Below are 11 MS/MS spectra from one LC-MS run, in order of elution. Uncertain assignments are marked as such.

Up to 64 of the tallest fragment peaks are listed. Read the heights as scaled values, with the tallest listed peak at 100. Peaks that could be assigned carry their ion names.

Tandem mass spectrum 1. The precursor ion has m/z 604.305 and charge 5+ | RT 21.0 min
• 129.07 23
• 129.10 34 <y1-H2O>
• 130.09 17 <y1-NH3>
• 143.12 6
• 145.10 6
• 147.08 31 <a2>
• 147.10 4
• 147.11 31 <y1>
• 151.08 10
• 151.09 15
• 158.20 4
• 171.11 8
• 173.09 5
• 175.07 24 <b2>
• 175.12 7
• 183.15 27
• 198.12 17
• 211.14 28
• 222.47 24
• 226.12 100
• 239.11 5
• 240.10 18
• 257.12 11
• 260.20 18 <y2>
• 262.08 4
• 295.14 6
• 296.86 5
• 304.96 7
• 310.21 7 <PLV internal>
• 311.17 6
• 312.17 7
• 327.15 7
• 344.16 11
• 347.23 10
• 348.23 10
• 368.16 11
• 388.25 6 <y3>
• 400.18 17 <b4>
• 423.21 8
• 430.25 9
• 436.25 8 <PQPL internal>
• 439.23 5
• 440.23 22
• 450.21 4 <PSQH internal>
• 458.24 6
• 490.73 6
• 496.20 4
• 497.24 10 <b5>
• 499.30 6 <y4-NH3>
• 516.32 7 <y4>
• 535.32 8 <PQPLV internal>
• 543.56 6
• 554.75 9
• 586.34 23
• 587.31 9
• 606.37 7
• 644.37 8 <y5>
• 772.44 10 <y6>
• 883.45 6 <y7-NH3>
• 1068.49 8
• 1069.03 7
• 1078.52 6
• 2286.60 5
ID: SSPQPLVATPSQHHHQQQQQQQQQIK selected as M+1
How sure: 0.80
Neutral mass: 3016.489 Da (M+1 peak)

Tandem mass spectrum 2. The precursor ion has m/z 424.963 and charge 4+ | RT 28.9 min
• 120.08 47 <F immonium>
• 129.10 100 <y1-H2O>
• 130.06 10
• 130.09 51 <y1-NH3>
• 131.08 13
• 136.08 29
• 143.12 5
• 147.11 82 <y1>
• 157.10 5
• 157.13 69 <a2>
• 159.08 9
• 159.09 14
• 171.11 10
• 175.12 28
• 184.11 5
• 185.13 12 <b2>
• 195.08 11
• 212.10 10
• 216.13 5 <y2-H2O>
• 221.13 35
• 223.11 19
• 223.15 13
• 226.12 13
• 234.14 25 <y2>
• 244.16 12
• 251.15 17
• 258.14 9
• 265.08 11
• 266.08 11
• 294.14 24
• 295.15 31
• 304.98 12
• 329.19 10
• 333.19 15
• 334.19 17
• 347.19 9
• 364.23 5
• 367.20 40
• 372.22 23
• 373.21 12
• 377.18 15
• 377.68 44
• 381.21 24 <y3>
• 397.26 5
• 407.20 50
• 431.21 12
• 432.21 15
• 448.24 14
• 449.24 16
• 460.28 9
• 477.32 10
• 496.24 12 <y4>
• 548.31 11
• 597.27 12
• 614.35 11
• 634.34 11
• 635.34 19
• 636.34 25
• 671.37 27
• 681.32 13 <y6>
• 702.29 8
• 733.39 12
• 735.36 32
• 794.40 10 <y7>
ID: AIQGATSHHLGQN[+0.9840]FSK
How sure: 0.90
Intensity explained: 35% | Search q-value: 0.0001 | Neutral mass: 1695.823 Da | Residues the ladder does not order: A1-I2, Q3-H9, G11-Q12

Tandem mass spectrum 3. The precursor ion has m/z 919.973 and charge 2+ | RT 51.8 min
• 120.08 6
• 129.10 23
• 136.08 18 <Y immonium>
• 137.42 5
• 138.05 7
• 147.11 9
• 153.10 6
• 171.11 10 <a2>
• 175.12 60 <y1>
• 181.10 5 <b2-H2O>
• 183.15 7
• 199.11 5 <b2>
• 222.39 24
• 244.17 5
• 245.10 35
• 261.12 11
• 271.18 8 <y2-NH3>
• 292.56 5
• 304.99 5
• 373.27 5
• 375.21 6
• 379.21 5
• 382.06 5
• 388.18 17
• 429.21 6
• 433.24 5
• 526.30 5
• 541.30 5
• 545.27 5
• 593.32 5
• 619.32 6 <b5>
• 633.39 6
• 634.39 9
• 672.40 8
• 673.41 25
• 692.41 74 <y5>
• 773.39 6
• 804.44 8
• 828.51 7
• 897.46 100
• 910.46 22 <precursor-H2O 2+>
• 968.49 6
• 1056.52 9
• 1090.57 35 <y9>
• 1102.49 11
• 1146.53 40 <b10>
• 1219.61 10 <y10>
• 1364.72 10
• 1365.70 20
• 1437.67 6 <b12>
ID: TPTYREPVSDYQILR selected as M+1
How sure: 0.90
Intensity explained: 40% | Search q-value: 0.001 | Neutral mass: 1837.931 Da (M+1 peak) | Residues the ladder does not order: T1-P2, T3-R5, P7-D10, Y11-Q12

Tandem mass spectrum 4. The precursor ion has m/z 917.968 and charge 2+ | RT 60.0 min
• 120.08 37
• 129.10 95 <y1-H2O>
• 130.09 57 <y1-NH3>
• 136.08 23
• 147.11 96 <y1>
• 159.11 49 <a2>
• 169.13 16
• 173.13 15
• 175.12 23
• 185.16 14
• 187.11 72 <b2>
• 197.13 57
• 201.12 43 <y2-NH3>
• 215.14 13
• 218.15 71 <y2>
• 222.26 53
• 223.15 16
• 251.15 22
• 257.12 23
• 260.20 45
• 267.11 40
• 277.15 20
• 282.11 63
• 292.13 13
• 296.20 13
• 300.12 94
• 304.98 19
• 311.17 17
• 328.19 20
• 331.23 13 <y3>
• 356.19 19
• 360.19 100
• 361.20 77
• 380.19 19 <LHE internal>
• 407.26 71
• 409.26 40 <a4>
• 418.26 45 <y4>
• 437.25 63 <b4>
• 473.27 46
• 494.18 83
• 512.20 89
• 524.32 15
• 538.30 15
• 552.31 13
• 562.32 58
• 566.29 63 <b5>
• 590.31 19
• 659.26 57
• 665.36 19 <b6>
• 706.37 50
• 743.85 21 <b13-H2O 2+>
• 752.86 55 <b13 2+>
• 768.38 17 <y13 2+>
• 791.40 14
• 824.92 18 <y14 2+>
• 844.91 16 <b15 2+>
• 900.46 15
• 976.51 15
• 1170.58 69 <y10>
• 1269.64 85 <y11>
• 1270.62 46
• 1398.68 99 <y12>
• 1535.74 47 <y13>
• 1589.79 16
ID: SVLHEVMEQQTLSIAK + a sodium ion in place of a proton (+21.982 Da) (site open)
How sure: 0.90
Neutral mass: 1833.921 Da

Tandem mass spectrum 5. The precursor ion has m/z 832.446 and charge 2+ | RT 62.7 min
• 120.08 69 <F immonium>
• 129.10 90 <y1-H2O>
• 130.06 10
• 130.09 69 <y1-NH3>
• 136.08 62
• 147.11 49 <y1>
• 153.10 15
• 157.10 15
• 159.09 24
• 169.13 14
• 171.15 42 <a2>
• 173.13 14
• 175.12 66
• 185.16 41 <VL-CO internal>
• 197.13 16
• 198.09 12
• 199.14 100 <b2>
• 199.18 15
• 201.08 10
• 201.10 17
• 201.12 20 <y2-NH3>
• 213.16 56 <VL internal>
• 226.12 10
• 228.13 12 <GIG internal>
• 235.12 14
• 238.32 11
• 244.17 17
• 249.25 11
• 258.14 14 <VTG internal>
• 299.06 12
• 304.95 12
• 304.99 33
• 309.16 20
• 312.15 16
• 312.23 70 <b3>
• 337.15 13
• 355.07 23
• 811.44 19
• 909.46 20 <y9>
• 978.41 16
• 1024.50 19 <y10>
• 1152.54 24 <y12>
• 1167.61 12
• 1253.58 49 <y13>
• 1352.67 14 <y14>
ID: VVLVTGAN[+0.9840]SGIGFETAK
How sure: 0.90
Intensity explained: 59% | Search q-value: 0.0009 | Neutral mass: 1662.877 Da | Residues the ladder does not order: G6-A7, S9-A16

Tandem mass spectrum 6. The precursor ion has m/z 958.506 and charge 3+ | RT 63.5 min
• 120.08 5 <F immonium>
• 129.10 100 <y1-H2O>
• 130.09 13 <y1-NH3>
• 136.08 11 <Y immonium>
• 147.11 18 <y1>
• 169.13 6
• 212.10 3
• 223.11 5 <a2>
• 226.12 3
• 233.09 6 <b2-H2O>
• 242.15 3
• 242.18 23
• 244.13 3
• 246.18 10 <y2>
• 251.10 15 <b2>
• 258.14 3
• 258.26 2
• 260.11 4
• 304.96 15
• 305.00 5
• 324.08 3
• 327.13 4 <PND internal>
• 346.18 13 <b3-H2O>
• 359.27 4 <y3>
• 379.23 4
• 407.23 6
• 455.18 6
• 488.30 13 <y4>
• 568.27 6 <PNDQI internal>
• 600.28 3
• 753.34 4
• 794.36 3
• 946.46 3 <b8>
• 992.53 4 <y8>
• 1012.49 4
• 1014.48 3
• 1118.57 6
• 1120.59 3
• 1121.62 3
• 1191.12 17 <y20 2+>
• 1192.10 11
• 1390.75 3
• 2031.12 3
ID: YSLKPNDQILAEDKHKELFDELVK selected as M+1
How sure: 0.90
Intensity explained: 65% | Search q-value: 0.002 | Neutral mass: 2872.496 Da (M+1 peak) | Residues the ladder does not order: Y1-S2, L3-K4, P5-Q8, I9-K16, E17-D20

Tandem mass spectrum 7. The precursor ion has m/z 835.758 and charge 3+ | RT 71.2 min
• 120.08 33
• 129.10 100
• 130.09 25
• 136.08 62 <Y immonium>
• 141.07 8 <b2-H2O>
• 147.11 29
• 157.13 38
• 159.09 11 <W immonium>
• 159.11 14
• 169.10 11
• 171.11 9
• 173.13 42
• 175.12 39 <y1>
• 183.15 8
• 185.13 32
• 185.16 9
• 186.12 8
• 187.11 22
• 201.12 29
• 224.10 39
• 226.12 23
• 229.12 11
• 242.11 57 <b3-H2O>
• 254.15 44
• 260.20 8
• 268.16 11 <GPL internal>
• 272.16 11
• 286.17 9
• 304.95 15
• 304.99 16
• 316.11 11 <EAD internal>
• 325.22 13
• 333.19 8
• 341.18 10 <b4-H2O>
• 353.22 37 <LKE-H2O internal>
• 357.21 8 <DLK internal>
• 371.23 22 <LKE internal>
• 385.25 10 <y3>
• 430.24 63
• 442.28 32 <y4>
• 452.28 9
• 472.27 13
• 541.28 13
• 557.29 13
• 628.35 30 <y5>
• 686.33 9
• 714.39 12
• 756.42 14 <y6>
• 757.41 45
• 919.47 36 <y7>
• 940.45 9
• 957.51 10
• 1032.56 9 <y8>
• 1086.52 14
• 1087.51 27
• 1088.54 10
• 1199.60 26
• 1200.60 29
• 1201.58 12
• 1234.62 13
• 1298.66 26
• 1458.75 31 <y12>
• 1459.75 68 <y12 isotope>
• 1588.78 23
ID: GTTVEADLKEPQSNLYQWGPLR selected as M+3
How sure: 0.80
Next best: GTTVEADLKEPQSN[+0.9840]LYQWGPLR selected as M+2 (prob. 0.05)
Neutral mass: 2504.252 Da (M+3 peak)

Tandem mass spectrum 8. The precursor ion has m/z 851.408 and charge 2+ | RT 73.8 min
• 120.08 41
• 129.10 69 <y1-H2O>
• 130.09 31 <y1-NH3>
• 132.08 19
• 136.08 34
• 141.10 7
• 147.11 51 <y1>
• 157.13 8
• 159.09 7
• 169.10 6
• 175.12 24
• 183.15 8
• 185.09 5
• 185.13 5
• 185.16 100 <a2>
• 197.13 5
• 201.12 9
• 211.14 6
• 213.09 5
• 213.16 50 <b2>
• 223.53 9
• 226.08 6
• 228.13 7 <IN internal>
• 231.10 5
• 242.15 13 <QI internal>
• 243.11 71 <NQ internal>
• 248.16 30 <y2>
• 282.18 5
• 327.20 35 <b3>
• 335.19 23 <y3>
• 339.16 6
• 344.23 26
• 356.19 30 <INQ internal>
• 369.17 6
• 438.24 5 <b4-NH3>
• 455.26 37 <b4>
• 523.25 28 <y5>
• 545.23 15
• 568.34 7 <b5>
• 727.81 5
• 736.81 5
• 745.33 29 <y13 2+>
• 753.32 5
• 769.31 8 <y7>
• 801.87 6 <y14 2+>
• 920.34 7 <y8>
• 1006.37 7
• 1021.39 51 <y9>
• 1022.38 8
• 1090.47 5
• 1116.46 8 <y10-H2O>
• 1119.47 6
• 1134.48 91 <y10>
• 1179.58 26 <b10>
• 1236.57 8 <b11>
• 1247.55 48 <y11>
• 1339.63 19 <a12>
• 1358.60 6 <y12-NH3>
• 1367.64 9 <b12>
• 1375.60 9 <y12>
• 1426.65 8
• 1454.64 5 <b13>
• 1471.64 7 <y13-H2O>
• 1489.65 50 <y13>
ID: VINQILTEMDGMSTK and a sodium ion in place of a proton (+21.982 Da), position not fixed by the fragments
How sure: 0.90
Neutral mass: 1700.801 Da

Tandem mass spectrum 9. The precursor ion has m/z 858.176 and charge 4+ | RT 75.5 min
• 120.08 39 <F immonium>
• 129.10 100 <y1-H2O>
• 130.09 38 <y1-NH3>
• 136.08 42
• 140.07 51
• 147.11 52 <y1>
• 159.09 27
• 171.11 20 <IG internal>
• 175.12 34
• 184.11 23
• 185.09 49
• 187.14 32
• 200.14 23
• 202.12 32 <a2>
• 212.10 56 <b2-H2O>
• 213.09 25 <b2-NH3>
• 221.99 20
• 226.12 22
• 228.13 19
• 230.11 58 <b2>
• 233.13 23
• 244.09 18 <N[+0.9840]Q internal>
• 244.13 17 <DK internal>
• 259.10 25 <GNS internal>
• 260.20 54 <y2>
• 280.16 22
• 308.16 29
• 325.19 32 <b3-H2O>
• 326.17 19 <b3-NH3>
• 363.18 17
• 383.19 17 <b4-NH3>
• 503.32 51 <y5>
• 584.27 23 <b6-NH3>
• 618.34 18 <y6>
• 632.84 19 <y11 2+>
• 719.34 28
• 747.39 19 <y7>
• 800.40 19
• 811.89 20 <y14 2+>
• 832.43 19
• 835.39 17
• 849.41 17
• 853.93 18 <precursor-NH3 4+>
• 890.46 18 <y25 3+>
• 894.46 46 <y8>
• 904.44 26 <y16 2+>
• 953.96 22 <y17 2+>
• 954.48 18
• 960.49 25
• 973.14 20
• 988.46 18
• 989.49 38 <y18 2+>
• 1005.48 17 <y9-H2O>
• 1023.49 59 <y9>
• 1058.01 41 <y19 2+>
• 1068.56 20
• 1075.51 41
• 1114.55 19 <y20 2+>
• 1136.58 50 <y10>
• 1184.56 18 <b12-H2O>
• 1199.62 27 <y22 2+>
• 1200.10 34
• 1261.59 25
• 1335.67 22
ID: QTIGNSC[+57.0215]GTIGLIHAVANN[+0.9840]QDKLEFEDGSVLK
How sure: 0.75
Next best: QTIGNSC[+57.0215]GTIGLIHAVAN[+0.9840]NQDKLEFEDGSVLK (prob. 0.15)
Neutral mass: 3428.675 Da

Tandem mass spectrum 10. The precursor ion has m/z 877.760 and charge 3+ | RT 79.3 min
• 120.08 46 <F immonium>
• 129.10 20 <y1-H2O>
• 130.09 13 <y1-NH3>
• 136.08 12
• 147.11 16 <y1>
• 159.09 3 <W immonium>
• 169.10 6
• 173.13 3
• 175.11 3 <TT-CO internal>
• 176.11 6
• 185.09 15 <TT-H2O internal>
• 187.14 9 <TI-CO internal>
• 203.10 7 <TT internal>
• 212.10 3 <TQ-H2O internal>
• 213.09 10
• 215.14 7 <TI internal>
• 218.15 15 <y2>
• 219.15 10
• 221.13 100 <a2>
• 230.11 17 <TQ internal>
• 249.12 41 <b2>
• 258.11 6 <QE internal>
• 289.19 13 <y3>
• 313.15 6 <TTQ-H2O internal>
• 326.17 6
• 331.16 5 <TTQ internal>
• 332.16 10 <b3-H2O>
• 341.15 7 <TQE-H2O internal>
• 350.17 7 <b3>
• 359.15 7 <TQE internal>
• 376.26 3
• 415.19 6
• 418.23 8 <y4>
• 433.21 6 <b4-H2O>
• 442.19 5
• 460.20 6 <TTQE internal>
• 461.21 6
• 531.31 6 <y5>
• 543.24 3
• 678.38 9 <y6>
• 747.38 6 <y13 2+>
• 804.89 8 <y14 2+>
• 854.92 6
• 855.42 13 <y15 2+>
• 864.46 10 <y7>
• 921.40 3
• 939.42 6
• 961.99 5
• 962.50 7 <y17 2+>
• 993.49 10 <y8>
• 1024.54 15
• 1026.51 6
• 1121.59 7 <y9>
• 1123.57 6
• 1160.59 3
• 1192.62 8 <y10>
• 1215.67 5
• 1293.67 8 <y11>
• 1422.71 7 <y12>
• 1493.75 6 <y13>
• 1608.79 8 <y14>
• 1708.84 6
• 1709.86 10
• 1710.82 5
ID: TFTTQETITN[+0.9840]AETAKEWFLEAAK
How sure: 0.95
Intensity explained: 77% | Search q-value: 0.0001 | Neutral mass: 2630.258 Da | Residues the ladder does not order: T1-F2, T4-E6, T7-I8

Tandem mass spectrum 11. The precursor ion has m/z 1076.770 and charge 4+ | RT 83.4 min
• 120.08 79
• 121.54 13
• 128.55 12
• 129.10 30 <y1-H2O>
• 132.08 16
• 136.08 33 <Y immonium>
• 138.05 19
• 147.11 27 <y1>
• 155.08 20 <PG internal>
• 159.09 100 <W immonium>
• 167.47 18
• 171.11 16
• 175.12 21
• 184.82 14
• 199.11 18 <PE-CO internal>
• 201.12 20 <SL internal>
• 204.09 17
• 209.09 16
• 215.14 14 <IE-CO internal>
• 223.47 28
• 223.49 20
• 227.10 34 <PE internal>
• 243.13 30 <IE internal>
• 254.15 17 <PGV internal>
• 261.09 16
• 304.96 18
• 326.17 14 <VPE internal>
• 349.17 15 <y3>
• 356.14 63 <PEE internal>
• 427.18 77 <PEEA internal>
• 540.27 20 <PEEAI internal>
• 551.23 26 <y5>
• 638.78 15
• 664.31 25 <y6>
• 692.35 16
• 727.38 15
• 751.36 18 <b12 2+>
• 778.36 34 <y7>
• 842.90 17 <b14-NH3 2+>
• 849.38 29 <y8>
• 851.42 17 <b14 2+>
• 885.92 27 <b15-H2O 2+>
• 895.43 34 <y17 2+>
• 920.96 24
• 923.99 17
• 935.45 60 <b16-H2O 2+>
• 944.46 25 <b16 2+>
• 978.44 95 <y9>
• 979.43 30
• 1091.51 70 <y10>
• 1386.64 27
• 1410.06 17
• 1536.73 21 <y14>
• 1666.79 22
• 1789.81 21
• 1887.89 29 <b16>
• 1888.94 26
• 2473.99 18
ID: KIQDYQHSC[+57.0215]ILDSLSVPEEAISPGVTASWIEANLSDDSK selected as M+1
How sure: 0.90
Intensity explained: 65% | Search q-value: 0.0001 | Neutral mass: 4303.051 Da (M+1 peak) | Residues the ladder does not order: K1-D12, S13-L14, S15-V16, P17-S22, P23-V25, T26-W29, S35-D36, D37-S38

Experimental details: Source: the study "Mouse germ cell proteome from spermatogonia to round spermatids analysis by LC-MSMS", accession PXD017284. Derived from Mus musculus. Proteins were cut into peptides with trypsin. Fragmentation was carried out by HCD, with Q Exactive HF as the instrument.